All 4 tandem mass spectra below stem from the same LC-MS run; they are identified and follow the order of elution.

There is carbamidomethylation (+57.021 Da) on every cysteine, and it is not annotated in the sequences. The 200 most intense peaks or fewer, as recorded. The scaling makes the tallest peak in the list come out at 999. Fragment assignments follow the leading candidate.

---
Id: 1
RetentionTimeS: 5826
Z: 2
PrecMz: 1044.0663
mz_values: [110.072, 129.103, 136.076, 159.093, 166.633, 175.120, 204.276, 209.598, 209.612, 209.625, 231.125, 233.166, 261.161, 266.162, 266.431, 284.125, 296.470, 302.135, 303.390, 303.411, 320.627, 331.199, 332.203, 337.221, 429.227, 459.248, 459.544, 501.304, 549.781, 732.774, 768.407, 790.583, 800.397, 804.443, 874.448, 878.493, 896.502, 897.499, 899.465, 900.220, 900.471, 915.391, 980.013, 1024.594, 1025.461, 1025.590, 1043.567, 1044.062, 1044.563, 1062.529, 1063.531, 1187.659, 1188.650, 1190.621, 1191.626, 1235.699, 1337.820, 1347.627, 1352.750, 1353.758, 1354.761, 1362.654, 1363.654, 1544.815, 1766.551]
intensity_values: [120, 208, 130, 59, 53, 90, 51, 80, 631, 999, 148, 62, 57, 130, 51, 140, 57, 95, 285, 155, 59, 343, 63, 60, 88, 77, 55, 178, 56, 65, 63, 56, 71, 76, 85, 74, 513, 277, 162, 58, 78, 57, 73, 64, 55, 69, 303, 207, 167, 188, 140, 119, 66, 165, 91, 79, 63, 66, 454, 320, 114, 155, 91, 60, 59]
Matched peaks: {"896.502": "y(8)", "1024.594": "y(9)", "1187.659": "y(10)", "1544.815": "y(13)", "266.162": "b(2)", "429.227": "b(3)", "800.397": "b(6)", "899.465": "b(7)", "1062.529": "b(8)", "1190.621": "b(9)", "129.103": "y(1)-H2O", "1043.567": "precursor²⁺", "110.072": "imm. H", "136.076": "imm. Y", "159.093": "imm. W", "897.499": "y(8) M+1", "900.471": "b(7) M+1", "1025.590": "y(9) M+1", "1044.062": "precursor²⁺ M+1", "1044.563": "precursor²⁺ M+2", "1063.531": "b(8) M+1", "1191.626": "b(9) M+1"}
Candidate: KHYLEEVYKPPAQLWGK as its M+1 isotope (90%)

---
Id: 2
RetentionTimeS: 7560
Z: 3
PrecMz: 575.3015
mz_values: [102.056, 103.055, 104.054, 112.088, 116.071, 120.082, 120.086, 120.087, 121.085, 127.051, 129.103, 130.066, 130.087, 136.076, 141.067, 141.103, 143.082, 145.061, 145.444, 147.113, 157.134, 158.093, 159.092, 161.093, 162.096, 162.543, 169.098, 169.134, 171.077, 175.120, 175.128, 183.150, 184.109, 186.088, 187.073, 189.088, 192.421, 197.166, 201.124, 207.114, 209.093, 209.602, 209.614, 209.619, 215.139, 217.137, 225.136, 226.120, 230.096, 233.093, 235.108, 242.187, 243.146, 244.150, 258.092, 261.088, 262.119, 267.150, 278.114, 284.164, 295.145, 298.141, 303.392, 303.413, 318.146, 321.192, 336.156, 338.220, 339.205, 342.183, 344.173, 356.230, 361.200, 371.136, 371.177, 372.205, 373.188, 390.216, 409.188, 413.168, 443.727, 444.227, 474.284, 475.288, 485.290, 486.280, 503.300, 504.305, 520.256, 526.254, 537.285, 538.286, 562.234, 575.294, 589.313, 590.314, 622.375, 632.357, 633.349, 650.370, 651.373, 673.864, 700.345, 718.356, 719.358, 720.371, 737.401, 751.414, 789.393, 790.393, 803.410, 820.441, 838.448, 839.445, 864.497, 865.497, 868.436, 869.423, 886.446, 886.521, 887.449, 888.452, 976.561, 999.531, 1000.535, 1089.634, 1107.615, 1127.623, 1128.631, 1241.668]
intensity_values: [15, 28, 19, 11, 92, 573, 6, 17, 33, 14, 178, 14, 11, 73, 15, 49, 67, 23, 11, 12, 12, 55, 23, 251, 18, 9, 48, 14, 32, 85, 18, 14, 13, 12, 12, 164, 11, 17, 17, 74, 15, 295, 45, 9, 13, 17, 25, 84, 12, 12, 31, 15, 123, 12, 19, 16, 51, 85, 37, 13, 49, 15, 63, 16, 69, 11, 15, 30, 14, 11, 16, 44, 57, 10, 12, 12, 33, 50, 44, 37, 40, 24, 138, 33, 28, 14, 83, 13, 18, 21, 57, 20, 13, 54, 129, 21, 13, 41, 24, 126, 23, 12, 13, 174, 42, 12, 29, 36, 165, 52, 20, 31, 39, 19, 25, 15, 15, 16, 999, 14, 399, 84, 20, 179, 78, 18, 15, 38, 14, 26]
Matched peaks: {"175.120": "y(1)", "361.200": "y(2)", "474.284": "y(3)", "589.313": "y(4)", "718.356": "y(5)", "789.393": "y(6)", "886.446": "y(7)", "443.727": "y(7)²⁺", "999.531": "y(8)", "1127.623": "y(9)", "1241.668": "y(10)", "189.088": "b(2)", "336.156": "b(3)", "838.448": "b(7)", "158.093": "y(1)-NH3", "344.173": "y(2)-NH3", "700.345": "y(5)-H2O", "868.436": "y(7)-H2O", "869.423": "y(7)-NH3", "803.410": "y(13)-NH3²⁺", "171.077": "b(2)-H2O", "318.146": "b(3)-H2O", "820.441": "b(7)-H2O", "161.093": "a(2)", "141.103": "internal PA-CO", "169.098": "internal PA", "207.114": "internal SF-CO", "235.108": "internal SF", "242.187": "internal KL", "243.146": "internal NK", "262.119": "internal FN", "267.150": "internal FF-CO", "295.145": "internal FF", "298.141": "internal PAE", "356.230": "internal NKL", "390.216": "internal FNK", "409.188": "internal FFN", "413.168": "internal PAED", "503.300": "internal FNKL", "526.254": "internal PAEDI", "537.285": "internal FFNK", "102.056": "imm. E", "112.088": "imm. R-NH3", "120.082": "imm. F", "159.092": "imm. W", "121.085": "imm. F M+1", "162.096": "a(2) M+1", "244.150": "internal NK M+1", "444.227": "y(7)²⁺ M+1", "475.288": "y(3) M+1", "504.305": "internal FNKL M+1", "538.286": "internal FFNK M+1", "590.314": "y(4) M+1", "719.358": "y(5) M+1", "790.393": "y(6) M+1", "839.445": "b(7) M+1", "887.449": "y(7) M+1", "888.452": "y(7) M+2", "1000.535": "y(8) M+1", "1128.631": "y(9) M+1"}
Candidate: TSFFNKLPAEDIWR (99%)

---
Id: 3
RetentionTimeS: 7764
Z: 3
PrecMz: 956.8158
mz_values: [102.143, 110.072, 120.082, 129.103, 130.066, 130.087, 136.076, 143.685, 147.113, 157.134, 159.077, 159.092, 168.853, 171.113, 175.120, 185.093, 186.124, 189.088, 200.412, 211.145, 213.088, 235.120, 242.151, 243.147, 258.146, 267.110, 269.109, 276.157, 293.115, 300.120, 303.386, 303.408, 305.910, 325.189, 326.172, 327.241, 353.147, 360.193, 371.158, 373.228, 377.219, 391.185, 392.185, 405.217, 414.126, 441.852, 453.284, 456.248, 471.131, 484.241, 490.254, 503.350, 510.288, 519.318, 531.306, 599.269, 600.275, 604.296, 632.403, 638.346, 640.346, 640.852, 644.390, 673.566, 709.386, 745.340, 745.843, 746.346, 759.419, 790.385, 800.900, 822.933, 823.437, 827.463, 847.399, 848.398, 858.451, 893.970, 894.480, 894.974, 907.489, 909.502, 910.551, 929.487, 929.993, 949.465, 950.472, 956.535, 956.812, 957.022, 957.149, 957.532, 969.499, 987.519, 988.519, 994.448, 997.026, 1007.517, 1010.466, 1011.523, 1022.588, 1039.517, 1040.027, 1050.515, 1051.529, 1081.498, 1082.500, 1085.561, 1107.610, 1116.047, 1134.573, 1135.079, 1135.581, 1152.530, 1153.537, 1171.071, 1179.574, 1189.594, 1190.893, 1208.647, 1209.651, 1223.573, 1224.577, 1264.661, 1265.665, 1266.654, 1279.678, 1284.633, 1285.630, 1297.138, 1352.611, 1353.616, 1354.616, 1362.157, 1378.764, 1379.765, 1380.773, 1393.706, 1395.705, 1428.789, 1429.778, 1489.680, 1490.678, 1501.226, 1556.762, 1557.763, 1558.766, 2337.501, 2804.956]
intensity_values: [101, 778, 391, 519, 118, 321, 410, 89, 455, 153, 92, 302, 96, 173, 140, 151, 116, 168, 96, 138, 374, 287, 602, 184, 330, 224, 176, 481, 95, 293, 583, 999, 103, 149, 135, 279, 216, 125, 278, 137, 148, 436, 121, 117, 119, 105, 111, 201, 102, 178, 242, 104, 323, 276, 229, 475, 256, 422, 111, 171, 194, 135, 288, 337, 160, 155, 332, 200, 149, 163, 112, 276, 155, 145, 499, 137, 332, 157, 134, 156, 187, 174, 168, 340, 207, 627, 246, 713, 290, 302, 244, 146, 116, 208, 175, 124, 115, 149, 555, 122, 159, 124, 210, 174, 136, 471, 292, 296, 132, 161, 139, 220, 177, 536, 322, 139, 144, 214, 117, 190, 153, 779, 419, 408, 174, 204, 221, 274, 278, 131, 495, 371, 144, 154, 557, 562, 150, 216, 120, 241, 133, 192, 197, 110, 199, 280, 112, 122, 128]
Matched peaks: {"147.113": "y(1)", "276.157": "y(2)", "391.185": "y(3)", "490.254": "y(4)", "604.296": "y(5)", "790.385": "y(6)", "847.399": "y(7)", "1010.466": "y(8)", "1081.498": "y(9)", "1152.530": "y(10)", "1223.573": "y(11)", "1352.611": "y(12)", "1489.680": "y(13)", "745.340": "y(13)²⁺", "1179.574": "y(22)²⁺", "373.228": "b(3)", "510.288": "b(4)", "638.346": "b(5)", "709.386": "b(6)", "909.502": "b(8)", "1022.588": "b(9)", "1208.647": "b(11)", "1279.678": "b(12)", "640.346": "b(12)²⁺", "1378.764": "b(13)", "822.933": "b(15)²⁺", "858.451": "b(16)²⁺", "893.970": "b(17)²⁺", "929.487": "b(18)²⁺", "1039.517": "b(20)²⁺", "1189.594": "b(22)²⁺", "129.103": "y(1)-H2O", "130.087": "y(1)-NH3", "258.146": "y(2)-H2O", "130.066": "y(2)-NH3²⁺", "1171.071": "y(22)-NH3²⁺", "531.306": "b(10)-H2O²⁺", "159.077": "internal AS", "171.113": "internal LG", "267.110": "internal HE", "269.109": "internal MH", "110.072": "imm. H", "136.076": "imm. Y", "159.092": "imm. W", "392.185": "y(3) M+1", "640.852": "b(12)²⁺ M+1", "745.843": "y(13)²⁺ M+1", "746.346": "y(13)²⁺ M+2", "823.437": "b(15)²⁺ M+1", "848.398": "y(7) M+1", "929.993": "b(18)²⁺ M+1", "1040.027": "b(20)²⁺ M+1", "1082.500": "y(9) M+1", "1153.537": "y(10) M+1", "1209.651": "b(11) M+1", "1224.577": "y(11) M+1", "1353.616": "y(12) M+1", "1354.616": "y(12) M+2", "1379.765": "b(13) M+1", "1380.773": "b(13) M+2", "1490.678": "y(13) M+1"}
Candidate: KLMHQASLLGEAVHEAAAYGWNVDEK as its M+1 isotope (99%)

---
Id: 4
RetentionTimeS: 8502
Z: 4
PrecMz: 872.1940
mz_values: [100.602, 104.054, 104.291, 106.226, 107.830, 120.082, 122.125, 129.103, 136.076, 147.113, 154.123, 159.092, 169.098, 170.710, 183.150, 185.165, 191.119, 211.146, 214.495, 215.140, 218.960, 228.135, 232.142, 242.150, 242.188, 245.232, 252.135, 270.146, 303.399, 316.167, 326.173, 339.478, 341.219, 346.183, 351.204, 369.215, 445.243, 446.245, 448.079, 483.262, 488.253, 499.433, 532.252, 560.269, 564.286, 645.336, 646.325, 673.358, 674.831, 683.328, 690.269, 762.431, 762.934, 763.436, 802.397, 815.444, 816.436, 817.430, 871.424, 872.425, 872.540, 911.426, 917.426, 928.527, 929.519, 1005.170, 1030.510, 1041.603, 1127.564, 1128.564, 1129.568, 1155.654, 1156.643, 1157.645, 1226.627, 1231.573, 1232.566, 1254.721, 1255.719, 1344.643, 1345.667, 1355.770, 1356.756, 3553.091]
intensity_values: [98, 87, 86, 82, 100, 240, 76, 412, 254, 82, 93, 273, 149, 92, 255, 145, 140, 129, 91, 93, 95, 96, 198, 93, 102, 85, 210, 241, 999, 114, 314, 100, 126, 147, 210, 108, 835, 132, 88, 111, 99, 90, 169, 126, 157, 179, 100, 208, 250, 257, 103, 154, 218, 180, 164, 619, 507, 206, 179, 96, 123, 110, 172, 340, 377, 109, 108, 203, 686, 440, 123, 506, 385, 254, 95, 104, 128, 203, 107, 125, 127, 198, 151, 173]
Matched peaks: {"147.113": "y(1)", "445.243": "y(4)", "560.269": "y(5)", "673.358": "y(6)", "802.397": "y(7)", "917.426": "y(8)", "1030.510": "y(9)", "1127.564": "y(10)", "564.286": "y(10)²⁺", "1226.627": "y(11)", "242.188": "b(2)", "1231.573": "b(10)", "1344.643": "b(11)", "129.103": "y(1)-H2O", "326.173": "internal PLD", "683.328": "internal PLDELD", "136.076": "imm. Y", "159.092": "imm. W", "446.245": "y(4) M+1", "1128.564": "y(10) M+1", "1129.568": "y(10) M+2", "1232.566": "b(10) M+1"}
Candidate: IKPDSEYPDWLWTLNTEGIVPLDELDPNSK as its M+1 isotope (85%)

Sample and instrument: Derived from Drosophila melanogaster. Protease used: trypsin. MS/MS fragmentation: HCD.